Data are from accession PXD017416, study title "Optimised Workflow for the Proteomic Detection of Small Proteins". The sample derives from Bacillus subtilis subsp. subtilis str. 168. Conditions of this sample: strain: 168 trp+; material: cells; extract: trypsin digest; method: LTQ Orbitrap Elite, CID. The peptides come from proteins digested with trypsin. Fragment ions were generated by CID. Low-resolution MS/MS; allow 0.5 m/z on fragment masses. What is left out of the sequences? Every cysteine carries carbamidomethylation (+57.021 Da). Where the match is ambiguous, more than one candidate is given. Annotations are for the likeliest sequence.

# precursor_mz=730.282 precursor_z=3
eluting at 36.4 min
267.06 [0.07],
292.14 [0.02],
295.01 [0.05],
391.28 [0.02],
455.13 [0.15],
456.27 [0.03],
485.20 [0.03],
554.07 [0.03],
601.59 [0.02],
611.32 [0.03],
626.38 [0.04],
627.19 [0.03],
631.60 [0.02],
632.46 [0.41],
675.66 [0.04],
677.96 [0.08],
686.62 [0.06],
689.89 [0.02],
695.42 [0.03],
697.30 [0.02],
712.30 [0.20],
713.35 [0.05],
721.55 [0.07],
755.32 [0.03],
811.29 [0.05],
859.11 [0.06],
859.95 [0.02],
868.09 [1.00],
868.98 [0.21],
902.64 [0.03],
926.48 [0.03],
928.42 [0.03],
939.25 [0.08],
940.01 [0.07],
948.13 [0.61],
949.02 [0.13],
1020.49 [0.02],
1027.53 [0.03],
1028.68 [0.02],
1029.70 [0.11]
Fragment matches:
292.14: y4++
697.30: y5
811.29: y7
926.48: y8
1027.53: y9
755.32: y13++
868.09: y15++
948.13: y16++
1029.70: y17++
295.01: b2
455.13: b3
689.89: b11++
267.06: a2
632.46: b10++ or y16+++
456.27: b3 M+1
1028.68: y9 M+1
Best hit: MYCPQCGHQTDGGNFCEK
Estimated probability: 0.99
Competing matches: nothing close
Formula: C88H129N27O31S4 | Theoretical neutral mass: 2187.8231 Da | Intensity explained: 66% | Protein: Uncharacterized protein YvbI (yvbI, O32246) | Neutral mass: 2187.824 Da